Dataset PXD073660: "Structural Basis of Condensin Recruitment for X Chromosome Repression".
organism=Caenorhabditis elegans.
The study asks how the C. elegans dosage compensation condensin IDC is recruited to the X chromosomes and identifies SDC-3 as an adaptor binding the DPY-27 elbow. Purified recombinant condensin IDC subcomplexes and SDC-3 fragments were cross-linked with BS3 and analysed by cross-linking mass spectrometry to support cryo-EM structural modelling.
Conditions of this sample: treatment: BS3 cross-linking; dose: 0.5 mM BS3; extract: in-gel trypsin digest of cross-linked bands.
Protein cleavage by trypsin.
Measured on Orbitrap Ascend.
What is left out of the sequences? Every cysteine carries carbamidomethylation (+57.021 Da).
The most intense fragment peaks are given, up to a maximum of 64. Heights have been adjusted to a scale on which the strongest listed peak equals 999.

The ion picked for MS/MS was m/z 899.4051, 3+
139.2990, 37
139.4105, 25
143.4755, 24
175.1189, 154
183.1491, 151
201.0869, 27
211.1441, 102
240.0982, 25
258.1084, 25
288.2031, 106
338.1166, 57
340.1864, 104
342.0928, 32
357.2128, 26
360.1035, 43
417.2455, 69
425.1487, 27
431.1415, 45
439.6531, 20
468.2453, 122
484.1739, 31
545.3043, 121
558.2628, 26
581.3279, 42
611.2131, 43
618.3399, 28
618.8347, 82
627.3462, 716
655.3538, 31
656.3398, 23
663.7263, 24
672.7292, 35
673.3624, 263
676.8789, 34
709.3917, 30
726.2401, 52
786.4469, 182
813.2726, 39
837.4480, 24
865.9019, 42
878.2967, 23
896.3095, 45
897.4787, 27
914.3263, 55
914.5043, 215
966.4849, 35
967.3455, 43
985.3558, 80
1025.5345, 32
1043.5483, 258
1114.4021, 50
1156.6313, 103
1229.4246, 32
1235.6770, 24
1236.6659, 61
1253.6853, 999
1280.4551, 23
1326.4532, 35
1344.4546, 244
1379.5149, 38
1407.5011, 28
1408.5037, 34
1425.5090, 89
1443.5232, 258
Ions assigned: 175.1189 -> y1, 288.2031 -> y2, 417.2455 -> y3, 545.3043 -> y4, 673.3624 -> y5, 786.4469 -> y6, 914.5043 -> y7, 1043.5483 -> y8, 1156.6313 -> y9, 1253.6853 -> y10, 627.3462 -> y10 2+, 676.8789 -> y11 2+, 338.1166 -> b2, 425.1487 -> b3, 611.2131 -> b5, 726.2401 -> b6, 813.2726 -> b7, 914.3263 -> b8, 985.3558 -> b9, 1114.4021 -> b10, 1229.4246 -> b11, 1344.4546 -> b12, 1443.5232 -> b13, 655.3538 -> y5-H2O, 656.3398 -> y5-NH3, 897.4787 -> y7-NH3, 1025.5345 -> y8-H2O, 1235.6770 -> y10-H2O, 1236.6659 -> y10-NH3, 618.3399 -> y10-H2O 2+, 618.8347 -> y10-NH3 2+, 896.3095 -> b8-H2O, 967.3455 -> b9-H2O, 1280.4551 -> b12-CH4SO, 1326.4532 -> b12-H2O, 1379.5149 -> b13-CH4SO, 1425.5090 -> b13-H2O, 183.1491 -> int(PL-CO), 201.0869 -> int(AE), 211.1441 -> int(PL), 240.0982 -> int(EQ-H2O), 258.1084 -> int(EQ), 340.1864 -> int(PLE), 342.0928 -> int(EDD-H2O), 360.1035 -> int(EDD), 431.1415 -> int(AEDD), 468.2453 -> int(PLEQ), 581.3279 -> int(PLEQI), 709.3917 -> int(PLEQIQ)
Top hit: M(+15.99)W(+3.99)SGEDSTAEDDVPLEQIQQEIR, 90%
Precursor mass error: +0.6 ppm
Share of listed intensity explained: 93%
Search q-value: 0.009
Taxon: Caenorhabditis elegans